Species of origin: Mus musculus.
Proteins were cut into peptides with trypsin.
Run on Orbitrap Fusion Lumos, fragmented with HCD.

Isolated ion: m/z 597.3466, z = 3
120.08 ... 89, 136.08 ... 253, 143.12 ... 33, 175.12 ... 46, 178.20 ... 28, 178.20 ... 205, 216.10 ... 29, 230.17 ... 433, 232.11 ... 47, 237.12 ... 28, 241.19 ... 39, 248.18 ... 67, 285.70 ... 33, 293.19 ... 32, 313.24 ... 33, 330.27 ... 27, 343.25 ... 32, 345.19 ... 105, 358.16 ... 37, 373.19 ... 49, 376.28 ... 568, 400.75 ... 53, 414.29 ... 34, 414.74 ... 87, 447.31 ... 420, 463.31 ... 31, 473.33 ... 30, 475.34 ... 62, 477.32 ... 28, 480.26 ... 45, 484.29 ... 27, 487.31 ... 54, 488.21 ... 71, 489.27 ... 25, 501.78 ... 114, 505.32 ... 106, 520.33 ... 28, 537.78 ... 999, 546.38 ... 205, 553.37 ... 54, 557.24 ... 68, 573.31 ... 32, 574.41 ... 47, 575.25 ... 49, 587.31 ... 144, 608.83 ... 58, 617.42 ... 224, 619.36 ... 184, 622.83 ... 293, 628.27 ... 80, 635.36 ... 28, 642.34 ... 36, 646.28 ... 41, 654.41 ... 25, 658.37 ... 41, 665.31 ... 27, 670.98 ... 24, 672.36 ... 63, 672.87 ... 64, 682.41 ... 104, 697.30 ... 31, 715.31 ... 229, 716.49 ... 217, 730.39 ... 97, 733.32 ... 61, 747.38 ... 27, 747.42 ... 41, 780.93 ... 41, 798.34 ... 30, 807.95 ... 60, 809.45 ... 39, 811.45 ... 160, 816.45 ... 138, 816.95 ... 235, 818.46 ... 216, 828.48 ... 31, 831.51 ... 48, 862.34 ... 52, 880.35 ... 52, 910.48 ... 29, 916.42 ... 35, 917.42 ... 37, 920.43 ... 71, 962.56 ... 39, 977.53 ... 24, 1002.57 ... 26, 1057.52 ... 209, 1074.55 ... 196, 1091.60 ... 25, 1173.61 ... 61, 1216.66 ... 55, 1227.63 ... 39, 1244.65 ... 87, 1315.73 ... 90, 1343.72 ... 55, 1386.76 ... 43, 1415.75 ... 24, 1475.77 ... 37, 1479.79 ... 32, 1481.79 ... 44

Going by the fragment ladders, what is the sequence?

The precursor at m/z 597.3466, charge 3+, has a neutral mass of 1789.018 Da.

y ladder, starting at 19.018 for water plus a proton, read from the C-terminus:
y1 376.28: +357.26 = K(+229.16)
y2 447.31: +71.03 = A
y3 546.38: +99.07 = V
y4 617.42: +71.04 = A
y5 716.49: +99.07 = V
y6 831.51: +115.02 = D
y7 962.56: +131.05 = M
y8 1091.60: +129.04 = E
From the final y ion to the whole peptide (MH+): 698.43 = an unresolved gap

Start at 1.007 (a proton) and follow the b series from the N-terminus:
b1 343.25: +342.24 = L/I with the terminal +229.16
b2 414.29: +71.04 = A
b 828.48: +414.19 = an unresolved gap
b 1074.55: +246.07 = possibly D + M (order not shown)
b 1173.61: +99.06 = V
b 1244.65: +71.04 = A
b 1343.72: +99.07 = V
What remains between the final b ion and the whole peptide (MH+, less water)? 428.29 = possibly A + K(+229.16) (order not shown)

Given the precursor mass, the b ion at 414.29 and the y ion at 1091.60 break bonds that are 285.14 apart: possibly E + R, or V + W (order not shown)

Reading, N- to C-terminus: (tmt)-LA(285.14 Da)EMDVAVAK(tmt) (unresolved stretches are given as masses). I and L are not distinguished.

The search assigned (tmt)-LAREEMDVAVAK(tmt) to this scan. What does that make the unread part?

The gap of 285.14 is RE, calculated 285.144.
The whole peptide comes to 1789.017 Da, against 1789.018 measured.

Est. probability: 99%
Peak assignments:
whole tag	230.17
b(3)(2+)	285.70
b(1)	343.25
y(1)	376.28
b(2)	414.29
b(5)(2+)	414.74
y(2)	447.31
b(6)(2+)	480.26
b(7)(2+)	537.78
y(3)	546.38
b(3)-NH3	553.37
b(8)(2+)	587.31
y(4)	617.42
b(9)(2+)	622.83
b(10)(2+)	672.36
b(10)(2+) M+1	672.87
b(4)-NH3	682.41
y(5)	716.49
b(5)-NH3	811.45
b(5)	828.48
y(6)	831.51
y(7)	962.56
b(7)-NH3	1057.52
b(7)	1074.55
y(8)	1091.60
b(8)	1173.61
a(9)	1216.66
b(9)-NH3	1227.63
b(9)	1244.65
a(10)	1315.73
b(10)	1343.72